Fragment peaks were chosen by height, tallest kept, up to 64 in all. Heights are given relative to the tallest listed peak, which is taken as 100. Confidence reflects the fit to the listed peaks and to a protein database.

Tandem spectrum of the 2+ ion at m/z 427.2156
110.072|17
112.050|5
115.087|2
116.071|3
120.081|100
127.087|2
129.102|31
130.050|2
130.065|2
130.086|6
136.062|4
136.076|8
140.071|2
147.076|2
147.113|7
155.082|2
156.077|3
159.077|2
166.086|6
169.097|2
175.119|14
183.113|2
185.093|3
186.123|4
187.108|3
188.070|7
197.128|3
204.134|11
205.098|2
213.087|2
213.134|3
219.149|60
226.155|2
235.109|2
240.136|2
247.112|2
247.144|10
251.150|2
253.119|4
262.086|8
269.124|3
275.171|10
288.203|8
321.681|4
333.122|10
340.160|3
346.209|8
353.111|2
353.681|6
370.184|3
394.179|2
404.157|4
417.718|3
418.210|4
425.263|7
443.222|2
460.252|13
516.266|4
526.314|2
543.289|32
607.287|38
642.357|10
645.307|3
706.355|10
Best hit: FVM[+15.9949]NAAGK 0.99
Molecular formula: C37H60N10O11S
Bond coverage: 7 of 7
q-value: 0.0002
Measured neutral mass: 852.417 Da
Peak annotations:
147.11 → y1
204.13 → y2
275.17 → y3
346.21 → y4
460.25 → y5
607.29 → y6
706.36 → y7
353.68 → y7++
247.14 → b2
394.18 → b3
129.10 → y1-H2O
130.09 → y1-NH3
186.12 → y2-H2O
187.11 → y2-NH3
443.22 → y5-NH3
543.29 → y6-CH4SO
642.36 → y7-CH4SO
321.68 → y7-CH4SO++
219.15 → a2
418.21 → p-H2O++
247.11 → int VM[+15.9949]
262.09 → int M[+15.9949]N
333.12 → int M[+15.9949]NA
404.16 → int M[+15.9949]NAA
120.08 → imm. F

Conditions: The proteins underwent trypsin digestion. Data were collected with HCD fragmentation on Q Exactive.